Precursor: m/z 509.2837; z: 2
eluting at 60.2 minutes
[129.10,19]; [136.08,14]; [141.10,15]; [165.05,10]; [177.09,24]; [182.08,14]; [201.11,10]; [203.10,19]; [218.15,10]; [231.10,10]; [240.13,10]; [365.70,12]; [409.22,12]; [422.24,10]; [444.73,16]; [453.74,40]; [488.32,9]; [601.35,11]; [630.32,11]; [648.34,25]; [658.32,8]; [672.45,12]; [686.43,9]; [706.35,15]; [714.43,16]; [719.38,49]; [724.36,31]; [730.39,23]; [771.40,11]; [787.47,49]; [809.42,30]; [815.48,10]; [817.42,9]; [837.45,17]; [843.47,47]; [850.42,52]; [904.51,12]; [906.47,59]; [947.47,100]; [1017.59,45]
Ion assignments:
488.32  y4
672.45  y6 +AL
787.47  y7 +D
231.10  b2 +TE
203.10  a2
Candidate peptides: {"TEDALIRTV": "fairly confident"}
PTMs: none | Calculated mass: 1016.5502 Da | Explained intensity: 11% | Bond coverage: 3 of 8 | Protein: 2',5'-phosphodiesterase 12 (PDE12, Q6L8Q7) | Position in protein: 290-298 | Protein's organism: Homo sapiens | Residues the ladder does not order: T1-E2, A4-L5, I6-V9
Further peaks fit a co-eluting peptide: LPSRFIESA (2+), giving y2 177.09, b5 601.35, b6 714.43, y7 809.42, b7 843.47, y8 906.47

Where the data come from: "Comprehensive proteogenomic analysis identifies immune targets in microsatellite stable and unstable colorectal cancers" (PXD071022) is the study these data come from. Organism of origin: Homo sapiens. Sample conditions: material: primary tumor tissue (large intestine); clinical group: mucinous adenocarcinoma; extract: HLA class I peptides (W6/32 immunoprecipitation). Prep note: protease digestion skipped. The instrument used was Orbitrap Ascend.